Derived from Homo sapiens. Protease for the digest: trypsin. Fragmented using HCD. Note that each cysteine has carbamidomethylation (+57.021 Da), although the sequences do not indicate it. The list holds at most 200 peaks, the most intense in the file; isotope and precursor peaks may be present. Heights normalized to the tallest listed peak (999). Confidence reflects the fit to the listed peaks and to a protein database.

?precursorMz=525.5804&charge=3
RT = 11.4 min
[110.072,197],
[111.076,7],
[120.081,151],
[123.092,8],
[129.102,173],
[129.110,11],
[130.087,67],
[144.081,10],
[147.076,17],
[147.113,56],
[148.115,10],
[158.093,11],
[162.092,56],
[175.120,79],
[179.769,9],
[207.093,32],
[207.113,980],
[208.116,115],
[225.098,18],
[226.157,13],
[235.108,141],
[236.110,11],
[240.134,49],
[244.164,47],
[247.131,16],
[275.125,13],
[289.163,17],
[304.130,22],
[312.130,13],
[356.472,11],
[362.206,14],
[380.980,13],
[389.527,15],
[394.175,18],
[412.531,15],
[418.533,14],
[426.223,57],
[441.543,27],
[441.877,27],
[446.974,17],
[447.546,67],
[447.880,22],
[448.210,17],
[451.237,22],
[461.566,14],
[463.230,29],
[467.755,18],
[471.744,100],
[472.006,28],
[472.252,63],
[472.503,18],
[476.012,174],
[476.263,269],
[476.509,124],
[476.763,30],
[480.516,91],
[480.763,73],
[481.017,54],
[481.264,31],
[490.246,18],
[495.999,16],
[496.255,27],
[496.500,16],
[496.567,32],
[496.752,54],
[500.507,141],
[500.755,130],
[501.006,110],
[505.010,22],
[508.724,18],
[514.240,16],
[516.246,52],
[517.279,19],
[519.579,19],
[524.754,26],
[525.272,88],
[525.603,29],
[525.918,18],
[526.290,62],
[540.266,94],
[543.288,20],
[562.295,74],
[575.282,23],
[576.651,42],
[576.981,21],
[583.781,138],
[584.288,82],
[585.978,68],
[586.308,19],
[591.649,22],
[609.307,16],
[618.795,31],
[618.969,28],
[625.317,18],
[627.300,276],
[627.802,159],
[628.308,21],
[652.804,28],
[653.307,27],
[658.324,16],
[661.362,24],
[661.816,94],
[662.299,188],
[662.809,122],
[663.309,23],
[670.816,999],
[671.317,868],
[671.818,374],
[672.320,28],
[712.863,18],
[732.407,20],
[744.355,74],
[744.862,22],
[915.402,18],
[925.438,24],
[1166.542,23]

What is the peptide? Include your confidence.
SFSSSHSLCRHNR
Probability: 0.99

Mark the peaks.
670.816 y11++, 207.113 a2, 671.317 y11++ iso1, 671.818 y11++ iso2, 627.300 y10++, 110.072 immonium H, 662.299 y11-NH3++, 627.802 y10++ iso1, 120.081 immonium F, 235.108 b2, 583.781 y9++, 208.116 a2 iso1, 471.744 y7++, 540.266 y8++, 661.816 y11-H2O++, 584.288 y9++ iso1, 175.120 y1, 744.355 y12++, 447.546 y11+++, 426.223 y3, 496.567 y12+++, 618.795 y10-NH3++, 463.230 y7-NH3++, 672.320 y11++ iso3, 925.438 y7-NH3, 575.282 y9-NH3++, 1166.542 y9, 447.880 y11+++ iso1, 744.862 y12++ iso1, 304.130 b3-H2O, 628.308 y10++ iso2, 519.579 precursor-H2O+++, 225.098 int. SH, 289.163 y2, 448.210 y11+++ iso2, 418.533 y10+++, 312.130 int. SSH, 236.110 b2 iso1, 158.093 y1-NH3, 111.076 immonium H iso1